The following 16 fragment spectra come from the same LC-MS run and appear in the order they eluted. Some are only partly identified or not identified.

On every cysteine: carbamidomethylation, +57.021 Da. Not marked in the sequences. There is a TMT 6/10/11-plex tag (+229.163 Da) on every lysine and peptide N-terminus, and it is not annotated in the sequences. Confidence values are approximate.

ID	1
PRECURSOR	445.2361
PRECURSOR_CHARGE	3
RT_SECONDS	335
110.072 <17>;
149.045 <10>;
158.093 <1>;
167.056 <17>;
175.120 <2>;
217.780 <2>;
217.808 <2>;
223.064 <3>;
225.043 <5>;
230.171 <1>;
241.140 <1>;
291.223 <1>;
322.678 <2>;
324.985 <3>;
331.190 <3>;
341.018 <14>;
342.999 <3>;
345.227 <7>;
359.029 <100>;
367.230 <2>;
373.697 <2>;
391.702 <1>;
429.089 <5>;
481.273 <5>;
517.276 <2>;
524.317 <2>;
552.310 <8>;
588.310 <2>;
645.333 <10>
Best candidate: HNAHGAGN(deam)GLR, probability 98%
Chemical formula: C52[13C]4H89N20[15N]O17 | Intensity explained: 27% | Bonds covered: 8 of 10 | Protein: Protein phosphatase 1B (Ppm1b, P35815) | Precursor neutral mass: 1332.686 Da
Fragment ions: H immonium (110.07) | y7 (645.33) | b3 (552.31) | y3 (345.23) | b2 (481.27) | y1 (175.12) | b5 2+ (373.70) | y5 (517.28) | a3 (524.32) | b1 (367.23) | y6 (588.31) | y8 2+ (391.70) | b2 2+ (241.14) | whole tag (230.17) | y1-NH3 (158.09)

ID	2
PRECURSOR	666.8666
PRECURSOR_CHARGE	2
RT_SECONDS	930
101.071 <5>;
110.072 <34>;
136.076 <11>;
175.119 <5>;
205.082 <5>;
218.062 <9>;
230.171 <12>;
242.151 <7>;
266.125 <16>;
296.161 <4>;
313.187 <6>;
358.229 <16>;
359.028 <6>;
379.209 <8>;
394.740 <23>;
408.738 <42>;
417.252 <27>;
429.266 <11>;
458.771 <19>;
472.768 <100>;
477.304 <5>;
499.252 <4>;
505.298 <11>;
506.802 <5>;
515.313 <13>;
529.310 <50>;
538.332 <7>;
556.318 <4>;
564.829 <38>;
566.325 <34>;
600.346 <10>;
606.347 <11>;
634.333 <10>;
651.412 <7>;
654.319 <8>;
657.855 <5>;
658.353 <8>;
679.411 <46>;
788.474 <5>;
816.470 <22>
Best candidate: AQHLHQLAAD, probability 90% or QAHLHQLAAD, probability 5%
Chemical formula: C55[13C]4H94N17[15N]O17 | Intensity explained: 74% | Bonds covered: 8 of 9 | Protein: Somatotropin (Gh1, P01244) | Precursor neutral mass: 1331.719 Da | Peptide ends: one end was not made by the enzyme
Fragment ions for the leading candidate: b6 2+ (472.77) | b7 2+ (529.31) | b4 (679.41) | b5 2+ (408.74) | b8 2+ (564.83) | b3 (566.33) | H immonium (110.07) | b5 (816.47) | internal QH (266.13) | whole tag (230.17) | b2 (429.27) | b9 2+ (600.35) | precursor-NH3 2+ (658.35) | y6 (654.32) | internal QHL (379.21) | a3 (538.33) | internal QL (242.15) | a4 (651.41) | internal QLA (313.19) | y2 (205.08) | a5 (788.47) | Q immonium (101.07) | precursor-H2O 2+ (657.86) | y5-H2O (499.25) | b8-NH3 2+ (556.32)

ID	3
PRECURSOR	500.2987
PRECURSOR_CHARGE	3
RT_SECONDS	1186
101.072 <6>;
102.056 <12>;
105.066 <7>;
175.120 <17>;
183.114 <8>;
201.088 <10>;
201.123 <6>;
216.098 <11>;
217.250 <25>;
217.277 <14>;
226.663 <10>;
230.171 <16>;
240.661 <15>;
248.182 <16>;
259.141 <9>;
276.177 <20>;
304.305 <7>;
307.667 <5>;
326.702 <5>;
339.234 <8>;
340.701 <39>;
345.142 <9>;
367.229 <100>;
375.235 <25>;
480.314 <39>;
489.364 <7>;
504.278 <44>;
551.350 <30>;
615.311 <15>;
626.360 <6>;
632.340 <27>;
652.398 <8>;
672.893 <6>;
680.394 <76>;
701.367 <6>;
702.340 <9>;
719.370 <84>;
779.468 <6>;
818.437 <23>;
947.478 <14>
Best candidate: none found
Precursor neutral mass: 1497.874 Da

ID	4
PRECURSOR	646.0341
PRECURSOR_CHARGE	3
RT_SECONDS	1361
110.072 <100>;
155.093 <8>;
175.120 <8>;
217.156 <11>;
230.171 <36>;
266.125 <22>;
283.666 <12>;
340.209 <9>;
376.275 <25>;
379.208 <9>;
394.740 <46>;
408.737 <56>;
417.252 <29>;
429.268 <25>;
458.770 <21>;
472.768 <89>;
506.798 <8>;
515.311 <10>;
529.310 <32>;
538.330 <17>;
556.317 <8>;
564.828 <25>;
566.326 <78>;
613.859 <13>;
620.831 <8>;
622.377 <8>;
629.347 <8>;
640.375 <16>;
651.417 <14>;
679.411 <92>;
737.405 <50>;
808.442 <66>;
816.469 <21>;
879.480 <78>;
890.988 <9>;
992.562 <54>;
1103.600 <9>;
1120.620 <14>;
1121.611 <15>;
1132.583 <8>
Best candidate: AQHLHQLAADT(-h2o)YK, probability 85% or AQHLHQLAAD(-h2o)TYK, probability 5%
Chemical formula: C82[13C]8H140N22[15N]2O23 | Intensity explained: 83% | Bonds covered: 10 of 12 | Protein: Somatotropin (Gh1, P01244) | Precursor neutral mass: 1935.080 Da
Fragment ions for the leading candidate: H immonium (110.07) | b4 (679.41) | b6 2+ (472.77) | y6 (879.48) | b3 (566.33) | y5 (808.44) | b5 2+ (408.74) | y7 (992.56) | y4 (737.41) | whole tag (230.17) | b7 2+ (529.31) | b2 (429.27) | y1 (376.28) | b8 2+ (564.83) | internal QH (266.13) | b5 (816.47) | a3 (538.33) | y8 (1120.62) | a4 (651.42) | b3 2+ (283.67) | b4 2+ (340.21) | y8-NH3 (1103.60) | internal QHL (379.21) | y9 2+ (629.35) | b8-NH3 2+ (556.32) | y3 (622.38) | y9-NH3 2+ (620.83)

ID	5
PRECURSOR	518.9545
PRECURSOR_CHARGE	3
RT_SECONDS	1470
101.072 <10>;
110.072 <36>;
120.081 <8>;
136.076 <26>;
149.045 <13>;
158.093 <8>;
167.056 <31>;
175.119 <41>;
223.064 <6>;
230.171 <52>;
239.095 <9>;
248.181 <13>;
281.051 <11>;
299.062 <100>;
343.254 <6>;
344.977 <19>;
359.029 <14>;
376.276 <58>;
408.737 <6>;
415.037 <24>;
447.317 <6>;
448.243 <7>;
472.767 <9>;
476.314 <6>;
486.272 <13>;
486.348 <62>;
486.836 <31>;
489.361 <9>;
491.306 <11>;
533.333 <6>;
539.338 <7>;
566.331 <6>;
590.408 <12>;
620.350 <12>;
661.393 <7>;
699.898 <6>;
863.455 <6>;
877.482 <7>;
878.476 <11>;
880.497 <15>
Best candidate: FVGQSGQEDK isolated at M+2, probability 85% or other, probability 15%
Chemical formula: C62[13C]8H111N15[15N]2O22 | Intensity explained: 23% | Bonds covered: 6 of 9 | Protein: ATP-dependent RNA helicase DDX54 (Ddx54, D3ZHY6) | Precursor neutral mass: 1553.842 Da (M+2 peak)
Fragment ions: y1 (376.28) | whole tag (230.17) | y3 (620.35) | y2 (491.31) | Q immonium (101.07) | F immonium (120.08) | b4 (661.39) | b3 (533.33) | b2 (476.31)

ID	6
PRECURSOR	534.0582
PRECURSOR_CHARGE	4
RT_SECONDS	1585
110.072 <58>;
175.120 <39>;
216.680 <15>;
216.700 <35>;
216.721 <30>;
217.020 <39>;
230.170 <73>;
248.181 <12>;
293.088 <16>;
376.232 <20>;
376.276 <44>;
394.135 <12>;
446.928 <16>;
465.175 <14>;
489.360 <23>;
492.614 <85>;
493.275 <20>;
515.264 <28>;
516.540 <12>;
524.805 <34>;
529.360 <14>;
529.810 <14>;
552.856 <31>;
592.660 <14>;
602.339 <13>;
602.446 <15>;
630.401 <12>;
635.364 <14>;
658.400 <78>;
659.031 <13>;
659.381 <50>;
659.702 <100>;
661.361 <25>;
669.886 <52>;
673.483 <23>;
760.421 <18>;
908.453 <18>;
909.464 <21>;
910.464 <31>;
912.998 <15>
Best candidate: VTVEHPDKLEEK with a sodium ion in place of a proton (+21.982 Da); the site is not settled, probability 90%
Protein: Maltose/maltodextrin-binding periplasmic protein (malE, P0AEX9) | Precursor neutral mass: 2132.204 Da
Fragment ions: y8 3+ (492.61) | b4 (658.40) | whole tag (230.17) | H immonium (110.07) | y7 2+ (669.89) | y1 (376.28) | y5 2+ (552.86) | b7 2+ (515.26) | y7 3+ (446.93) | b3 (529.36) | y11 3+ (602.34) | a4 (630.40)

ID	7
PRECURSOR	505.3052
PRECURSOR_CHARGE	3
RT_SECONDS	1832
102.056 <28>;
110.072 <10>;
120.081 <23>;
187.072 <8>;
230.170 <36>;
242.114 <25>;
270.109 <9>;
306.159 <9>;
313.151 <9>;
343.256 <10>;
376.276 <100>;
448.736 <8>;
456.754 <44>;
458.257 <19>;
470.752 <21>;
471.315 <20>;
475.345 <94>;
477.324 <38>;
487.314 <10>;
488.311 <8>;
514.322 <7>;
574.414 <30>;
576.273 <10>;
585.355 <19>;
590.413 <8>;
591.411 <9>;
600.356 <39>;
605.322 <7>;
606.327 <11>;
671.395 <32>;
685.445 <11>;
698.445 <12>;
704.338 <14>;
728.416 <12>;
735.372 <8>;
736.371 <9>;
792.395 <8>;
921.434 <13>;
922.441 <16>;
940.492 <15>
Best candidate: IQEAGT(-h2o)EVVK, probability 60% or IQEAGTE(-h2o)VVK, probability 30%
Precursor neutral mass: 1512.894 Da
Fragment ions for the leading candidate: y1 (376.28) | y2 (475.35) | b3 (600.36) | whole tag (230.17) | b4 (671.40) | y3 (574.41) | E immonium (102.06) | b2 (471.32) | b7 (940.49) | b5 (728.42) | y4-H2O (685.45) | b1 (343.26) | internal GT(-h2o)E (270.11)

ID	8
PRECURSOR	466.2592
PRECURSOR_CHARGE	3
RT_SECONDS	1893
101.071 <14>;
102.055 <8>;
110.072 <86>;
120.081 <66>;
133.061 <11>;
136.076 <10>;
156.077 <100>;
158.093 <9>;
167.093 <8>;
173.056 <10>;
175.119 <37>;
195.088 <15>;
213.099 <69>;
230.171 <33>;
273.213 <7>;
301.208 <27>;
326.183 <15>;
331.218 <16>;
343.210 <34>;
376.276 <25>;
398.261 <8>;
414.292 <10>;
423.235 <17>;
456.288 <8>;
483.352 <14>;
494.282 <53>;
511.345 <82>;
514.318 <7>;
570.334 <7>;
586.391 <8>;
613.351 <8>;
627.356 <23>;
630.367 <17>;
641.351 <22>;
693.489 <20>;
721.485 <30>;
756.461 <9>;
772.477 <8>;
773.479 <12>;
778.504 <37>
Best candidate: TYFQGNLPAR isolated at M+1, probability 99%
Chemical formula: C61[13C]4H99N16[15N]O17 | Intensity explained: 35% | Bonds covered: 8 of 9 | Protein: 2-iminobutanoate/2-iminopropanoate deaminase (Rida, P52759) | Precursor neutral mass: 1395.756 Da (M+1 peak)
Fragment ions: F immonium (120.08) | b2 (494.28) | y1 (175.12) | y3 (343.21) | whole tag (230.17) | y6 (627.36) | b3 (641.35) | b1 (331.22) | y3-NH3 (326.18) | Q immonium (101.07) | Y immonium (136.08) | y1-NH3 (158.09) | a3 (613.35) | y4 (456.29) | y5 (570.33)

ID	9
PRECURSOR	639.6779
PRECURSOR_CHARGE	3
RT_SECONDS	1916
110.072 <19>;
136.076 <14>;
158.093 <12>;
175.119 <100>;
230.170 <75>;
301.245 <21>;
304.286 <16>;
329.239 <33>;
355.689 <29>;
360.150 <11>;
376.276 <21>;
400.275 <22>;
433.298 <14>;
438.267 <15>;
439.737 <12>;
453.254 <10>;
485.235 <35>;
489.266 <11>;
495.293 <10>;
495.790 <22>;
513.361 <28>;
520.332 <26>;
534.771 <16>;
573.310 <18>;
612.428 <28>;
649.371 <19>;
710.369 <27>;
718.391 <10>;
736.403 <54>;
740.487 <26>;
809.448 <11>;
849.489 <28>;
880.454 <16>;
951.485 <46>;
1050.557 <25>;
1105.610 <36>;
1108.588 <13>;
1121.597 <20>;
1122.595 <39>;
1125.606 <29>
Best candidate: DLN(deam)HVCVISESGK, probability 95%
Chemical formula: C76[13C]8H139N19[15N]2O27S | Intensity explained: 41% | Bonds covered: 10 of 12 | Precursor neutral mass: 1916.012 Da
Fragment ions: whole tag (230.17) | y5 (736.40) | b6 2+ (485.24) | b4 2+ (355.69) | y6 (849.49) | b4 (710.37) | y3 (520.33) | y1 (376.28) | y4 (649.37) | H immonium (110.07) | b3 (573.31) | b7 2+ (534.77) | y2 (433.30) | y8 (1108.59) | b5 (809.45) | y5-H2O (718.39)

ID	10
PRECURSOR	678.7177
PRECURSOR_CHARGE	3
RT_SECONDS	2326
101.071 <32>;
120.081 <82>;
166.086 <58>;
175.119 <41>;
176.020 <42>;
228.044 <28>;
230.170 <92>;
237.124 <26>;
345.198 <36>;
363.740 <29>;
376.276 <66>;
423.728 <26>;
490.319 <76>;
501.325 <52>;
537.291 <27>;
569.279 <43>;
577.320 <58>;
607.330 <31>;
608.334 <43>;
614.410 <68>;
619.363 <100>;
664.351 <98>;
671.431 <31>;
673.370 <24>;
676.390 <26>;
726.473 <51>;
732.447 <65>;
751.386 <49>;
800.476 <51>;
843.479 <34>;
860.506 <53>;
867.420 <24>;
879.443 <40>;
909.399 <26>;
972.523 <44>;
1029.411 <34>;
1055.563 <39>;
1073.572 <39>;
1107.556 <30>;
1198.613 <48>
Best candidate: TAVLGEGDTVQLENK isolated at M+2, probability 99%
Chemical formula: C82[13C]8H152N20[15N]2O30 | Intensity explained: 45% | Bonds covered: 11 of 14 | Protein: Pirin (Pir, Q5M827) | Precursor neutral mass: 2033.131 Da (M+2 peak)
Fragment ions: y3 (619.36) | whole tag (230.17) | y2 (490.32) | b4 (614.41) | y1 (376.28) | y4 (732.45) | y5 (860.51) | b3 (501.33) | b6 (800.48) | b8 (972.52) | b9 (1073.57) | b9-H2O (1055.56) | y5-NH3 (843.48) | Q immonium (101.07) | b5 (671.43)

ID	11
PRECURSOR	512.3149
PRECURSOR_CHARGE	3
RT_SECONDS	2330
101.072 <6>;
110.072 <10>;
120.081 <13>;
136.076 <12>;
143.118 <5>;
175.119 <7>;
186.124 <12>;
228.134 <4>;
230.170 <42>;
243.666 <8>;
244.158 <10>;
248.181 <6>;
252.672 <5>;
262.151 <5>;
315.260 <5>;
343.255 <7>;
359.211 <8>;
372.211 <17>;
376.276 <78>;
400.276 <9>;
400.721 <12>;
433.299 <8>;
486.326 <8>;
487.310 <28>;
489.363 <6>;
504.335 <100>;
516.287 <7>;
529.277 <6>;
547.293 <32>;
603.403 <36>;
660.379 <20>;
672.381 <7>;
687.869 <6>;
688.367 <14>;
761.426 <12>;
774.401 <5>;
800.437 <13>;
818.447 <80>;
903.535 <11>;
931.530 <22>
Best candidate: ESTLTGLVQK isolated at M+1, probability 99%
Chemical formula: C62[13C]8H122N14[15N]2O21 | Intensity explained: 74% | Bonds covered: 8 of 9 | Protein: Calcium uptake protein 2, mitochondrial (Micu2, F1LMJ8) | Precursor neutral mass: 1533.923 Da (M+1 peak)
Fragment ions: y2 (504.34) | b6 (818.45) | y1 (376.28) | whole tag (230.17) | y3 (603.40) | b3 (547.29) | y2-NH3 (487.31) | b7 (931.53) | b4 (660.38) | b6-H2O (800.44) | b5 (761.43) | a7 (903.54) | y2-NH3 2+ (244.16) | b1 (359.21) | y2-H2O (486.33) | b3-H2O (529.28) | Q immonium (101.07) | y2 2+ (252.67) | internal VQ (228.13)

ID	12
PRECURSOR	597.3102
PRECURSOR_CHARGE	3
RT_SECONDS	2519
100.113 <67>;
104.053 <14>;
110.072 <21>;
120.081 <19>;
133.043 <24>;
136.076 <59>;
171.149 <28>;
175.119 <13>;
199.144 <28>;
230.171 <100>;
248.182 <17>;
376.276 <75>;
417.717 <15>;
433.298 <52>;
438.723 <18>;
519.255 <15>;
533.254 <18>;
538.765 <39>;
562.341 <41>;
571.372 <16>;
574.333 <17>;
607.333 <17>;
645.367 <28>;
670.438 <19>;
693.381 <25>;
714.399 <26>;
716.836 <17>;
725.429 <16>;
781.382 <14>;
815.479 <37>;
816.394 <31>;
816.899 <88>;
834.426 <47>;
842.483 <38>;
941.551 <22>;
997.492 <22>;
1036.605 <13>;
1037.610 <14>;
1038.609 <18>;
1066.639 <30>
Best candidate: NLQEAEEWYK plus a sodium ion in place of a proton (+21.982 Da), site not determined, probability 30% or other, probability 70%
Precursor neutral mass: 1788.909 Da
Fragment ions: whole tag (230.17) | y1 (376.28) | Y immonium (136.08) | y6 2+ (538.77) | b4 (714.40) | y4 2+ (438.72)

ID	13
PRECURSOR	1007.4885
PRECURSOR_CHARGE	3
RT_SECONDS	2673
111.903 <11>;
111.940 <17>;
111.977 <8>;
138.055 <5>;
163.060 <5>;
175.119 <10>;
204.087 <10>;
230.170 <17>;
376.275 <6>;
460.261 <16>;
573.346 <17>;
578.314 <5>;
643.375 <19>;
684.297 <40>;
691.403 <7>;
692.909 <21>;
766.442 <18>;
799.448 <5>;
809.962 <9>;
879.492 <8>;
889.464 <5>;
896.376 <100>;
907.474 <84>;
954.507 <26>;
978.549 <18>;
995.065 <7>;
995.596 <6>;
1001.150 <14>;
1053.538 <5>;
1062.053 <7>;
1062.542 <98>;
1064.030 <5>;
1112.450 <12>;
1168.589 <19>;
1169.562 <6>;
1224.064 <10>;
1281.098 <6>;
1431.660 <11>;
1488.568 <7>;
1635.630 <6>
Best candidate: TELPEKEVFSSSDTDPDMAFCR isolated at M+1, probability 99%
Chemical formula: C124[13C]8H205N29[15N]2O45S2 | Intensity explained: 66% | Bonds covered: 11 of 21 | Protein: Multifunctional procollagen lysine hydroxylase and glycosyltransferase LH3 (Plod3, Q5U367) | Precursor neutral mass: 3019.444 Da (M+1 peak)
Fragment ions: y7 (896.38) | b15 2+ (1062.54) | y5 (684.30) | b13 2+ (954.51) | b8 2+ (692.91) | b17 2+ (1168.59) | b7 2+ (643.38) | b9 2+ (766.44) | whole tag (230.17) | b3 (573.35) | b2 (460.26) | precursor-H2O 3+ (1001.15) | y9 (1112.45) | y19 2+ (1224.06) | y1 (175.12) | b10 2+ (809.96) | y13 (1488.57) | y14 (1635.63) | b15-H2O 2+ (1053.54) | b5 (799.45)

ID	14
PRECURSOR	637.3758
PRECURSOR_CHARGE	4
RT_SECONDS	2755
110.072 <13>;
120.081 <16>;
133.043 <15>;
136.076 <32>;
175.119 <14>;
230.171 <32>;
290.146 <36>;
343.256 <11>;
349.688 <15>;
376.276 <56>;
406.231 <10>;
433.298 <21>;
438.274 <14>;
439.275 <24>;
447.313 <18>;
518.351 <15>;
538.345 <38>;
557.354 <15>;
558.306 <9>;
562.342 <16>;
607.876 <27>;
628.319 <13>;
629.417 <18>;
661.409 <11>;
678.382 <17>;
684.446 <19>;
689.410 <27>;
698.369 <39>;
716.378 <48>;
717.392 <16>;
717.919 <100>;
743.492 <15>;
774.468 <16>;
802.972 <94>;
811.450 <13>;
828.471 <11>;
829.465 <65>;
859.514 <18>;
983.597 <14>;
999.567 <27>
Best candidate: VNN(deam)ASLIGLGYTQSLRPGVK, probability 55% or VN(deam)NASLIGLGYTQSLRPGVK, probability 45%
Protein: Non-selective voltage-gated ion channel VDAC3 (Vdac3, Q9R1Z0) | Precursor neutral mass: 2545.474 Da
Fragment ions for the leading candidate: y11 2+ (717.92) | y13 2+ (802.97) | b6 (829.47) | y1 (376.28) | b5 (716.38) | b5-H2O (698.37) | Y immonium (136.08) | whole tag (230.17) | y9 2+ (607.88) | b8 (999.57) | y10 2+ (689.41) | y4 (629.42) | y14 2+ (859.51) | y12 2+ (774.47) | y8 2+ (557.35) | b6-H2O (811.45) | b3 (558.31)

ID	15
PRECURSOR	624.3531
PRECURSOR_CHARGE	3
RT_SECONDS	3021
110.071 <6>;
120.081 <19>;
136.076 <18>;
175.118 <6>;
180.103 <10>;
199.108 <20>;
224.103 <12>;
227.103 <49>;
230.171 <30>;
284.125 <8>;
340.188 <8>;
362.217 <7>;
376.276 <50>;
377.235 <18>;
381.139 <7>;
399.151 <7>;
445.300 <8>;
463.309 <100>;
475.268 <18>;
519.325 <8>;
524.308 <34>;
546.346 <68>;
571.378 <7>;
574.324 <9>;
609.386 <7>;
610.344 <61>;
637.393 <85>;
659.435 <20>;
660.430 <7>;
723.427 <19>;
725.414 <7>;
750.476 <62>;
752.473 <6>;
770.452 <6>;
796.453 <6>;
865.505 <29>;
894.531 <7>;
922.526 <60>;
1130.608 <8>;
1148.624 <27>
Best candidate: no reliable match
Precursor neutral mass: 1870.037 Da

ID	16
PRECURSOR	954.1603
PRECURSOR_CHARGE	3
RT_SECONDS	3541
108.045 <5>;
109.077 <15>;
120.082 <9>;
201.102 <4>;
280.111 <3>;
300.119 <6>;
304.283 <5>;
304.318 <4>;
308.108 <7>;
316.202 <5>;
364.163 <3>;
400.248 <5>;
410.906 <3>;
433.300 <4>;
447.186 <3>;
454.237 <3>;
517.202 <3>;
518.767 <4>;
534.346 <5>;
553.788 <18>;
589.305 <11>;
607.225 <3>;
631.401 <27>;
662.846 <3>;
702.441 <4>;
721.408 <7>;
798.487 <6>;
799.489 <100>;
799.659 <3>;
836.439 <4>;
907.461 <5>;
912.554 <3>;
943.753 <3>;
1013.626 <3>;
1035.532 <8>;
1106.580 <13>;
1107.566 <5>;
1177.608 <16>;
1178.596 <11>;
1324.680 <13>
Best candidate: YSIQN(deam)AQAAFCFSETIPAPTGK, probability 98%
Chemical formula: C123[13C]8H200N28[15N]2O39S | Intensity explained: 66% | Bonds covered: 13 of 21 | Protein: Somatotropin (Gh1, P01244) | Precursor neutral mass: 2859.459 Da
Fragment ions: y6 (799.49) | y4 (631.40) | b9 (1177.61) | b8 (1106.58) | b10 (1324.68) | F immonium (120.08) | b7 (1035.53) | internal FC (308.11) | b4 (721.41) | y4 2+ (316.20) | b6 (907.46) | y6 2+ (400.25) | y3 (534.35) | b5 (836.44) | y2 (433.30) | y5 (702.44) | y8 (1013.63) | internal FC-CO (280.11)

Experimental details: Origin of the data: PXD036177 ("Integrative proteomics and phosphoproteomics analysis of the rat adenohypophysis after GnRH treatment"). Sample species: Rattus norvegicus. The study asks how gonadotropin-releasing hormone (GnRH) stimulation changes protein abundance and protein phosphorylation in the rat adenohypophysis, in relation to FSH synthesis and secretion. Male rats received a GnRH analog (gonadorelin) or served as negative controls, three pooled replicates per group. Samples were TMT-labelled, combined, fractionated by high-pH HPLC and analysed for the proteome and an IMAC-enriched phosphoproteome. Conditions of this sample: material: adenohypophysis; multiplexed conditions: negative control and GnRH (gonadorelin) treated. Digest: trypsin. Instrument: Q Exactive HF (fragmentation by HCD).